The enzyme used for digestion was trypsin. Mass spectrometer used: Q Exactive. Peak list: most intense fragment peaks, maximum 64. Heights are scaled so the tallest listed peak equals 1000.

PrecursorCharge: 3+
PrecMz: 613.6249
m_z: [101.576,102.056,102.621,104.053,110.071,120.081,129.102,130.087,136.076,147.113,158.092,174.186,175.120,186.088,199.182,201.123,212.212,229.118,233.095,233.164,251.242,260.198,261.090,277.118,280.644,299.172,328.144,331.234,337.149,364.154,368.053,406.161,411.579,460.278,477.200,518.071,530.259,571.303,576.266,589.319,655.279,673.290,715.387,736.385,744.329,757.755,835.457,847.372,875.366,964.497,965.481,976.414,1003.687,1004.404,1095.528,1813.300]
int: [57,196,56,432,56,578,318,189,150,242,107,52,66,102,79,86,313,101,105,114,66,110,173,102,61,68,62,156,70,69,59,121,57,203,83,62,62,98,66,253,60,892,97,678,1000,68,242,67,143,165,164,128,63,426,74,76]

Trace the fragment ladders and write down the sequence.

The precursor at m/z 613.6249, charge 3+, has a neutral mass of 1837.853 Da.

y series, C-terminal residue first, counted from water plus a proton (19.018):
y1 147.113: +128.095 = K
y2 260.198: +113.085 = L/I
y3 331.234: +71.036 = A
y4 460.278: +129.044 = a mass that would fit E
y5 589.319: +129.041 = E
y6 736.385: +147.066 = F
y7 835.457: +99.072 = V
y8 964.497: +129.040 = E
y9 1095.528: +131.031 = M
Beyond the last y ion, up to the whole peptide (MH+): 743.33 = a stretch that the mass alone does not identify

b ions, from the N-terminus, starting at a proton (1.007):
b(n) 673.290: +672.283 = a stretch that the mass alone does not identify
b(n) 744.329: +71.039 = A
b(n) 875.366: +131.037 = M
b(n) 1004.404: +129.038 = E

Combined: <672.283>AMEVFE<129.044>ALK. These steps give only the mass of each gap. Read L as L or I.

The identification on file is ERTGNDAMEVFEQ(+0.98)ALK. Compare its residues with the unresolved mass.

ERTGND accounts for the 672.283 gap (calc. 672.283).
Q(+0.98) accounts for the 129.044 gap (calc. 129.043).
The whole peptide comes to 1837.852 Da, against 1837.853 measured.

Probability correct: 99%
Labelled peaks:
mz,ion
102.056,a1
104.053,imm(M)
120.081,imm(F)
129.102,y1-H2O
130.087,y1-NH3
147.113,y1
201.123,int(EV-CO)
229.118,int(EV)
233.095,int(ME-CO)
260.198,y2
261.090,int(ME)
277.118,int(FE)
328.144,b6-H2O++
331.234,y3
337.149,b6++
364.154,b7-NH3++
406.161,int(FEQ(+0.98))
460.278,y4
477.200,int(FEQ(+0.98)A)
571.303,y5-H2O
589.319,y5
655.279,b6-H2O
673.290,b6
736.385,y6
744.329,b7
835.457,y7
847.372,a8
875.366,b8
964.497,y8
976.414,a9
1004.404,b9
1095.528,y9